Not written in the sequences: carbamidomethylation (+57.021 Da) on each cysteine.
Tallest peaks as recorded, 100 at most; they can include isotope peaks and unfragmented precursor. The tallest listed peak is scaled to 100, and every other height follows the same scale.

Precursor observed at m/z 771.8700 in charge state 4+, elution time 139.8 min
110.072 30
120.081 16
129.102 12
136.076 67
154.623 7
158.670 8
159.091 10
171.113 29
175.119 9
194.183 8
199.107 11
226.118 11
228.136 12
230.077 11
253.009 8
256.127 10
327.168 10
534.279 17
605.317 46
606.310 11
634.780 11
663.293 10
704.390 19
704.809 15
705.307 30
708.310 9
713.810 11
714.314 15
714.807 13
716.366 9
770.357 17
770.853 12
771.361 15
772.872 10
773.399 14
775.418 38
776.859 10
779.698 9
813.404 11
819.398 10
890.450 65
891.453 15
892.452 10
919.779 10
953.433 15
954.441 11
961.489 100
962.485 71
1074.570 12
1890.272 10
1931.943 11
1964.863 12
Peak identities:
110.072,imm. H
171.113,a2
175.119,y1
199.107,b2
226.118,internal-PGA
228.136,a3
230.077,internal-DN
256.127,b3
327.168,b4
534.279,y4
605.317,y5
606.310,y17^3+
634.780,b12^2+
704.390,y6
704.809,b14-H2O^2+
705.307,b14-NH3^2+
713.810,b14^2+
714.314,b14^2+ iso1
775.418,y7
890.450,y8
891.453,y8 iso1
892.452,y8 iso2
961.489,y9
962.485,y9 iso1
1074.570,y10
Sequences that fit:
1) TPGAVNACHLSCSALLQ(+0.98)DNIADAVACAKR [30%]
2) TPGAVNACHLSCSALLQDN(+0.98)IADAVACAKR [30%]
3) TPGAVN(+0.98)ACHLSCSALLQDNIADAVACAKR [20%]
4) TPGAVNACHLSCSALLQDNIADAVACAKR selected as M+1 [5%]

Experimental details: The sample was taken from Homo sapiens. Sample details: material: peripheral blood mononuclear cells; treatment: inflammatory stimulation plus dexamethasone; extract: cytoplasmic proteins. The digest was prepared with trypsin. Fragmented by HCD.